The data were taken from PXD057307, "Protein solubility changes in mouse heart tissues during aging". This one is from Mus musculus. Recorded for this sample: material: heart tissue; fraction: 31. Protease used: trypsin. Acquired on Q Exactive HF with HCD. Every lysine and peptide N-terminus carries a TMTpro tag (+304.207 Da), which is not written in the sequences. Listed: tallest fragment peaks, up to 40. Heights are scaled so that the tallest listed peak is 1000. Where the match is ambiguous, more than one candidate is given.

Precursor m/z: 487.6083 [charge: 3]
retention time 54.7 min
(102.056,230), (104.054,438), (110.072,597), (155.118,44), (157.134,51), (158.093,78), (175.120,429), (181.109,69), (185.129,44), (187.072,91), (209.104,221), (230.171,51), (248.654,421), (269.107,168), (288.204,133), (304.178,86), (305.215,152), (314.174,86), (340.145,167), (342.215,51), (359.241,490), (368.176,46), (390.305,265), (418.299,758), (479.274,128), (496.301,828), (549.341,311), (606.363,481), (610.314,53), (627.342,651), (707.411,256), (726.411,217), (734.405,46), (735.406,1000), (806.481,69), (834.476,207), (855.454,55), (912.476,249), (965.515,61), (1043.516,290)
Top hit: IMGEVMHALR
P(correct): 99%
Monoisotopic mass: 1459.7964 Da; Precursor mass error: +4.5 ppm; Share of listed intensity explained: 98%; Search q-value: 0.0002; Protein: LIM domain-binding protein 3 (Ldb3, Q9JKS4); Species: Mus musculus; Residues the ladder does not order: none
Peak assignments: 102.056 (E immonium); 104.054 (M immonium); 110.072 (H immonium); 157.134 (internal AL-CO); 158.093 (y1-NH3); 175.120 (y1); 181.109 (internal HA-CO); 185.129 (internal AL); 187.072 (internal GE); 209.104 (internal HA); 248.654 (y4 2+); 269.107 (internal MH); 288.204 (y2); 305.215 (cleaved tag); 314.174 (y5 2+); 340.145 (internal MHA); 342.215 (y3-NH3); 359.241 (y3); 368.176 (internal VMH); 390.305 (a1); 418.299 (b1); 479.274 (y4-NH3); 496.301 (y4); 549.341 (b2); 606.363 (b3); 610.314 (y5-NH3); 627.342 (y5); 707.411 (a4); 726.411 (y6); 735.406 (b4); 806.481 (a5); 834.476 (b5); 855.454 (y7); 912.476 (y8); 965.515 (b6); 1043.516 (y9)